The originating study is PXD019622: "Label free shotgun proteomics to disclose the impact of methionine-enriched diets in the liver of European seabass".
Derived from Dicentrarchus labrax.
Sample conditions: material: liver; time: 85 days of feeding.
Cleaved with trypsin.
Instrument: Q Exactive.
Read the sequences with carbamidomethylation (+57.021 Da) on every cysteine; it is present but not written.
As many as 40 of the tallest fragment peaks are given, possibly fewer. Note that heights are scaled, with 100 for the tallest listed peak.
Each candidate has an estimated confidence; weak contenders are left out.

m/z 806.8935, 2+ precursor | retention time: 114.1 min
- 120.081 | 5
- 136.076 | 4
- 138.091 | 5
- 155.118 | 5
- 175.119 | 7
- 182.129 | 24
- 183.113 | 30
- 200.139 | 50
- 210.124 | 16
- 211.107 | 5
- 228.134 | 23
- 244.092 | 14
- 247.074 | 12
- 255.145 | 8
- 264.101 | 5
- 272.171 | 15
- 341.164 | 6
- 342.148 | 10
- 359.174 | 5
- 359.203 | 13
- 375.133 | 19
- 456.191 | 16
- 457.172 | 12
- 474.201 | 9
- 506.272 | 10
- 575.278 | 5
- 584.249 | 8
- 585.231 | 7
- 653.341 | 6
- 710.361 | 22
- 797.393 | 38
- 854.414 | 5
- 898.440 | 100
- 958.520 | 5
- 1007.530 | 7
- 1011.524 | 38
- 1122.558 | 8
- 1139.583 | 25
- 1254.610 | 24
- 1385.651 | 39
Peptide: QVMDQITSGFFSPR
Estimated probability: 99%
Monoisotopic mass: 1611.7715 Da | Error: +0.6 ppm | Intensity explained: 86% | Backbone bonds with an ion: 12 of 13 | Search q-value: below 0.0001 | Source protein: Alpha-1,4 glucan phosphorylase (pygl, A0A8C4IMS3) | Residues: 778-791 | Organism: Dicentrarchus labrax | Precursor neutral mass: 1611.772 Da | Residues whose order the peaks leave open: Q1-V2
Fragment assignments:
- 120.081 | 5 "imm F"
- 136.076 | 4 "n/a"
- 138.091 | 5 "n/a"
- 155.118 | 5 "n/a"
- 175.119 | 7 "y1"
- 182.129 | 24 "n/a"
- 183.113 | 30 "n/a"
- 200.139 | 50 "a2"
- 210.124 | 16 "b2-18"
- 211.107 | 5 "b2-17"
- 228.134 | 23 "b2"
- 244.092 | 14 "int DQ"
- 247.074 | 12 "int MD"
- 255.145 | 8 "y2-17"
- 264.101 | 5 "n/a"
- 272.171 | 15 "y2"
- 341.164 | 6 "b3-18"
- 342.148 | 10 "b3-17"
- 359.174 | 5 "b3"
- 359.203 | 13 "y3"
- 375.133 | 19 "int MDQ"
- 456.191 | 16 "b4-18"
- 457.172 | 12 "b4-17"
- 474.201 | 9 "b4"
- 506.272 | 10 "y4"
- 575.278 | 5 "n/a"
- 584.249 | 8 "b5-18"
- 585.231 | 7 "b5-17"
- 653.341 | 6 "y5"
- 710.361 | 22 "y6"
- 797.393 | 38 "y7"
- 854.414 | 5 "n/a"
- 898.440 | 100 "y8"
- 958.520 | 5 "n/a"
- 1007.530 | 7 "n/a"
- 1011.524 | 38 "y9"
- 1122.558 | 8 "y10-17"
- 1139.583 | 25 "y10"
- 1254.610 | 24 "y11"
- 1385.651 | 39 "y12"